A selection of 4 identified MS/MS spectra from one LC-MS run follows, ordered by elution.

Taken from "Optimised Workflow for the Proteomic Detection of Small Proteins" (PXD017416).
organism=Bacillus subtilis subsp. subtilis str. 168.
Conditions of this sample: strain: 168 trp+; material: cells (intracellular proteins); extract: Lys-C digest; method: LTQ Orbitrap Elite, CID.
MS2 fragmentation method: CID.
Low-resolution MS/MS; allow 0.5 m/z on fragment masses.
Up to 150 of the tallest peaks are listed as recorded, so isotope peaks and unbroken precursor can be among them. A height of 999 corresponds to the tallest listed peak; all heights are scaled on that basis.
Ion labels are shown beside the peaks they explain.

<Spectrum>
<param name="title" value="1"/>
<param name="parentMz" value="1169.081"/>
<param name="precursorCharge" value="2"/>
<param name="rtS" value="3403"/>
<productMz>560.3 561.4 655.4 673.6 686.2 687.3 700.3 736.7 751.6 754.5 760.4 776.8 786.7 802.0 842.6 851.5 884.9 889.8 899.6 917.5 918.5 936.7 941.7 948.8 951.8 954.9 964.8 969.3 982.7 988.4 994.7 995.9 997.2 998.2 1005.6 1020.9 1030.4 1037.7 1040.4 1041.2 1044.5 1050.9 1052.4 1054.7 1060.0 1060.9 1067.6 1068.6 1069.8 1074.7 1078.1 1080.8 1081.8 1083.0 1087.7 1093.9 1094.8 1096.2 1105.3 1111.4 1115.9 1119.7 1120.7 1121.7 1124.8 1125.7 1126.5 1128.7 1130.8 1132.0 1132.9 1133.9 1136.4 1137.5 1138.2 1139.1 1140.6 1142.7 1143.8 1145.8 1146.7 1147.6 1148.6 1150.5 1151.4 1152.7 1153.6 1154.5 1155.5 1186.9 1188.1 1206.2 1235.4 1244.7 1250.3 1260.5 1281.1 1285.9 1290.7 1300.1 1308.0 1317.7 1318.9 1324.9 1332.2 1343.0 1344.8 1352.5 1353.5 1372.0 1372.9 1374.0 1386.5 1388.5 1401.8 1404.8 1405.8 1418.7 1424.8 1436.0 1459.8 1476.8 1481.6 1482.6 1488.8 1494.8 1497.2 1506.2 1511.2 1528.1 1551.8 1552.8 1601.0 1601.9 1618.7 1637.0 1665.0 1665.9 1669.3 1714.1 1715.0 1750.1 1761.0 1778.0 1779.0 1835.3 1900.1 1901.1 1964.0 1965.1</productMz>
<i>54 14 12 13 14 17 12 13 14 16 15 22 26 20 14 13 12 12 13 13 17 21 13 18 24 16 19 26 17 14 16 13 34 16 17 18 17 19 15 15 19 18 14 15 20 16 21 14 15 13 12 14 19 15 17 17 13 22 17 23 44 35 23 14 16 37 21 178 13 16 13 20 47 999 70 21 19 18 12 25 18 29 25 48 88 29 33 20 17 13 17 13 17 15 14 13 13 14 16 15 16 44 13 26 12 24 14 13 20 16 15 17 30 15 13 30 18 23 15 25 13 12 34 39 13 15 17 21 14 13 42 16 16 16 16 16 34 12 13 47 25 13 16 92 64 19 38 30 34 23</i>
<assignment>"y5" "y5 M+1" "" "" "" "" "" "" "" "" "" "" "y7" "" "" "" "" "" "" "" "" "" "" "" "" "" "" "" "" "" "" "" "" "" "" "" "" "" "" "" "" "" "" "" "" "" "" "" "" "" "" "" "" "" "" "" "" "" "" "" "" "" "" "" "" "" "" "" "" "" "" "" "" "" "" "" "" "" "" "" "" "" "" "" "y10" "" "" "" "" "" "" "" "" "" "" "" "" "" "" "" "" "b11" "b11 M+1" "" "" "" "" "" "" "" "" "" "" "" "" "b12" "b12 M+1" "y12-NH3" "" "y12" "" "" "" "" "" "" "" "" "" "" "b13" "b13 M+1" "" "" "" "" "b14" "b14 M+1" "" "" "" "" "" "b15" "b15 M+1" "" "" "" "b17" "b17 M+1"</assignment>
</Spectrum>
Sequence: ISQLMEAEQRMSM[+15.9949]LIGELNK
ID confidence: 98%
Calculated mass: 2336.1538 Da | Backbone bonds with an ion: 8 of 19 | Measured neutral mass: 2336.147 Da | Stretches of unproven order: I1-E8, Q9-R10, G16-E17, L18-K20

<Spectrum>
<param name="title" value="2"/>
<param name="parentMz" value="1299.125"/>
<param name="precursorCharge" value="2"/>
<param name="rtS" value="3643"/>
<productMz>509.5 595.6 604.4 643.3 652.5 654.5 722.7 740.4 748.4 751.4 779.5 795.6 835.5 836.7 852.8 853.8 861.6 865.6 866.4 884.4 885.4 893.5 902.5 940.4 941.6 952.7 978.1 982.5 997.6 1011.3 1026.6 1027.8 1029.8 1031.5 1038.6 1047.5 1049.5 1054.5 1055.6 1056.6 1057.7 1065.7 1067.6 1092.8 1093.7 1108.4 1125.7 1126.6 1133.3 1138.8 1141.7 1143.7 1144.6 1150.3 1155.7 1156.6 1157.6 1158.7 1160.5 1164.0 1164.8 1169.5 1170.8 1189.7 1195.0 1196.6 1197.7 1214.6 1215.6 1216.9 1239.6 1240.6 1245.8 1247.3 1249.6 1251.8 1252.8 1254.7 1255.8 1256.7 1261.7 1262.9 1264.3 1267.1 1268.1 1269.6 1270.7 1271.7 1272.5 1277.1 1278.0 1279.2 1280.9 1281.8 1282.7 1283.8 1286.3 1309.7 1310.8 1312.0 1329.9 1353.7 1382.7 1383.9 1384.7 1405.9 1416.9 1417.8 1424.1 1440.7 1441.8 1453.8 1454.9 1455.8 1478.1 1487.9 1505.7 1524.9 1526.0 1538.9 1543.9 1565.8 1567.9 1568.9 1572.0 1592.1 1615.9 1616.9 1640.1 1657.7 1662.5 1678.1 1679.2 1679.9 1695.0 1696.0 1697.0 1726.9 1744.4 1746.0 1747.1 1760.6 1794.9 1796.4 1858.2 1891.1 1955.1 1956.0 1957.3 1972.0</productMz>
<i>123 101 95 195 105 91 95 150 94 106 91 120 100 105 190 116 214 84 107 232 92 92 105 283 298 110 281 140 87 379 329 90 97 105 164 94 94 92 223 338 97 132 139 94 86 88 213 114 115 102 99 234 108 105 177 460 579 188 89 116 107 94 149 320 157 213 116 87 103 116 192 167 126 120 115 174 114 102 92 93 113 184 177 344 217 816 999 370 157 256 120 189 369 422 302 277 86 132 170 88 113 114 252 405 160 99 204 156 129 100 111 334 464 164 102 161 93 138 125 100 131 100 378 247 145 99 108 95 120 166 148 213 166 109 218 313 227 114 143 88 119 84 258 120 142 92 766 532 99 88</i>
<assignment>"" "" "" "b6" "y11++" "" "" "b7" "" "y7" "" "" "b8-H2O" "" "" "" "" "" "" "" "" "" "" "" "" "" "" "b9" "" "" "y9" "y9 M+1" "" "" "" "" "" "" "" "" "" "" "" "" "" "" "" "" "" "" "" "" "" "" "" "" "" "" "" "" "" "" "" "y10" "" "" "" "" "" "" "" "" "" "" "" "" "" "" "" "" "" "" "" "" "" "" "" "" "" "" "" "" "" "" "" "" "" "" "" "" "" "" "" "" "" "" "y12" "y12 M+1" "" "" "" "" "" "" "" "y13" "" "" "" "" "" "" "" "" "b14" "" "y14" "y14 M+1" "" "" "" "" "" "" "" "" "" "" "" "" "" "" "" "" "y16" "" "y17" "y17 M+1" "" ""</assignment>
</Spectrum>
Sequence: LEEGDVPLEQAINYFQEGM[+15.9949]ALSK
ID confidence: 90%
Calculated mass: 2596.2367 Da | Backbone bonds with an ion: 9 of 22 | Measured neutral mass: 2596.235 Da | Stretches of unproven order: L1-V6, L8-E9, F15-Q16, E17-K23

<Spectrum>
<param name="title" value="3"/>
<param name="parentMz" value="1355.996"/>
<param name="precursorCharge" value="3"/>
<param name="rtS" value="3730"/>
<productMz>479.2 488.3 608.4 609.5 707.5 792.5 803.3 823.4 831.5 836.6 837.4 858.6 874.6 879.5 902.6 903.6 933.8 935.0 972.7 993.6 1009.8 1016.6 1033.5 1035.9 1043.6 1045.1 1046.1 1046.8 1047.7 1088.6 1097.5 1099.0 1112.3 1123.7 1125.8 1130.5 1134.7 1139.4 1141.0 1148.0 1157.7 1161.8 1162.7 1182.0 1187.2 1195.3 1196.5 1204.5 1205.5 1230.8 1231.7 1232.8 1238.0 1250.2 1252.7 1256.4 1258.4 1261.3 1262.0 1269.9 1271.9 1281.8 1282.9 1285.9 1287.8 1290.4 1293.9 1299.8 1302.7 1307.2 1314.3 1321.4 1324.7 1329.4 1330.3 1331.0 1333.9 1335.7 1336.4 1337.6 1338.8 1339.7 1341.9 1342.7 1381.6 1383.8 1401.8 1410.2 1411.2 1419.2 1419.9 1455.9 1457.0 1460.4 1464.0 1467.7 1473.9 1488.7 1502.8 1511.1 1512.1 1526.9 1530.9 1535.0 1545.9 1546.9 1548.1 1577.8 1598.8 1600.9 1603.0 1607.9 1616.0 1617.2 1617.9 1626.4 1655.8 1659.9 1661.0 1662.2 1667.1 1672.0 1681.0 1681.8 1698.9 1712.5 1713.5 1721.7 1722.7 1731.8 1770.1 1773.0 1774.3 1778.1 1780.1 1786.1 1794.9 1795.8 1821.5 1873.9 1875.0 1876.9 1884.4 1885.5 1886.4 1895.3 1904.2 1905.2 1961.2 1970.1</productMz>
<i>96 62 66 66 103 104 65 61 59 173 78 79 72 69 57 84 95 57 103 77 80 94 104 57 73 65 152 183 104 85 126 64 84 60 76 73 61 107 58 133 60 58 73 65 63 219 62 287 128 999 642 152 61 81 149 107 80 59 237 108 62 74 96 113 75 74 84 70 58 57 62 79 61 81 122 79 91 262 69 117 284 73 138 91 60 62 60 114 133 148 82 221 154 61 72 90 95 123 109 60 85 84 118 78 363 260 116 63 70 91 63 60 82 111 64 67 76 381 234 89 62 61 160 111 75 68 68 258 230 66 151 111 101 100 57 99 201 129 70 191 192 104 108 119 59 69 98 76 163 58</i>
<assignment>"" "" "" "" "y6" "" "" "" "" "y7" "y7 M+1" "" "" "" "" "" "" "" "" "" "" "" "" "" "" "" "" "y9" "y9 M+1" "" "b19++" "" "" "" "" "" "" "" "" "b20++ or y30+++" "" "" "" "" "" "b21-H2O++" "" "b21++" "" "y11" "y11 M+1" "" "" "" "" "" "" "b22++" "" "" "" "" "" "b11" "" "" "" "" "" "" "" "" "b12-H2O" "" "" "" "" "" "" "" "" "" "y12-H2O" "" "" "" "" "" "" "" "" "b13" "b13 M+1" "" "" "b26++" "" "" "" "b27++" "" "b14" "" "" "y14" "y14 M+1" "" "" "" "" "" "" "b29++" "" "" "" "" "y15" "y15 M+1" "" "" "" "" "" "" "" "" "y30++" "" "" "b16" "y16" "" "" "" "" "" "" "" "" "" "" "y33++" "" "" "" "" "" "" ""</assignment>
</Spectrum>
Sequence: GLEPVEPREDYGIAENFLYTLNGEEPSPIEVEAFNK
ID confidence: 99%
Calculated mass: 4064.9531 Da | Backbone bonds with an ion: 15 of 35 | Measured neutral mass: 4064.966 Da | Stretches of unproven order: G1-E3, P4-E6, P7-Y11, G12-I13, E15-N16, F17-Y19, G23-E25, P28-I29, V31-K36

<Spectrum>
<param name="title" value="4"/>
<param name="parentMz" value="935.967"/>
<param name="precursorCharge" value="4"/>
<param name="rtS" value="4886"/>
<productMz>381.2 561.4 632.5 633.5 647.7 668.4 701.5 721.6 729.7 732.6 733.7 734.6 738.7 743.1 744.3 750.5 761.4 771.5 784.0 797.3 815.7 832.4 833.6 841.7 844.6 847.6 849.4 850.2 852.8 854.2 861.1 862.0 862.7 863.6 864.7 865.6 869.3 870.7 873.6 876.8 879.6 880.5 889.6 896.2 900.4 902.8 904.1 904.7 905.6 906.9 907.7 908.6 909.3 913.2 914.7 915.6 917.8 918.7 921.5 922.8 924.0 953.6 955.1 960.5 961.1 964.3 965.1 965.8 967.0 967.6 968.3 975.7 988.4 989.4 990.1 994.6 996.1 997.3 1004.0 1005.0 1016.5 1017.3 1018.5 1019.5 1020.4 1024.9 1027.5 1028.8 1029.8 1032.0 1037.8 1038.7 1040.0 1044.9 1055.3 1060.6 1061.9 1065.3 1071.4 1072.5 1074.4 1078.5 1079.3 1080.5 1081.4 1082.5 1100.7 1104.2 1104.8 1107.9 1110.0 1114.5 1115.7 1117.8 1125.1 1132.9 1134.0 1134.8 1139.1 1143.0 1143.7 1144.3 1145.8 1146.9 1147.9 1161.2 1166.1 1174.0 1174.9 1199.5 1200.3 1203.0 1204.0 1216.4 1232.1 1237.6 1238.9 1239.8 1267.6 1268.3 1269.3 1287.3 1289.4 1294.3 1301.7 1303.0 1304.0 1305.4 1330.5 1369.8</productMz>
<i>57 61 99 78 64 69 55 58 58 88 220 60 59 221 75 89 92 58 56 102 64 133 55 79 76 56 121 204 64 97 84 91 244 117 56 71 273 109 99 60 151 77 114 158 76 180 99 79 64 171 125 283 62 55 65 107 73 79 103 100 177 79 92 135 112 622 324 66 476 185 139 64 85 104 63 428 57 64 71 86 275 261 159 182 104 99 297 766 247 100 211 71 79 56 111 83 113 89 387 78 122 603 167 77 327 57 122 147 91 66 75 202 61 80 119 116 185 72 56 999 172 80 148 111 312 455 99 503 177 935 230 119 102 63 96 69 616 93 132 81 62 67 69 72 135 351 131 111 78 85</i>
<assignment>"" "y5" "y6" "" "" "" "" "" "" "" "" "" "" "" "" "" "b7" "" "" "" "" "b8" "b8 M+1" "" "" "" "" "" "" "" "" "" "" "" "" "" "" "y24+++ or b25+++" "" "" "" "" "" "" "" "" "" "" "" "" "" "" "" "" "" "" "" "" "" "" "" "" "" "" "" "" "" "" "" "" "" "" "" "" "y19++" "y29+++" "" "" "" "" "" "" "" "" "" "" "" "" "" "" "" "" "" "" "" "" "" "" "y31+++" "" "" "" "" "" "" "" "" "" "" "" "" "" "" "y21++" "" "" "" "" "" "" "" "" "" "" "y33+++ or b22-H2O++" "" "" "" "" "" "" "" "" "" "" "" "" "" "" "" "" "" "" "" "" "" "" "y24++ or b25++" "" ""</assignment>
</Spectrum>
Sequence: DGQTEMVAVSGGFVEVRPDHVTILAQAAETAEGIDK
ID confidence: 95%
Calculated mass: 3739.8363 Da | Backbone bonds with an ion: 7 of 35 | Measured neutral mass: 3739.839 Da | Stretches of unproven order: D1-E5, M6-V7, V9-E15, V16-R17, P18-T30, E32-K36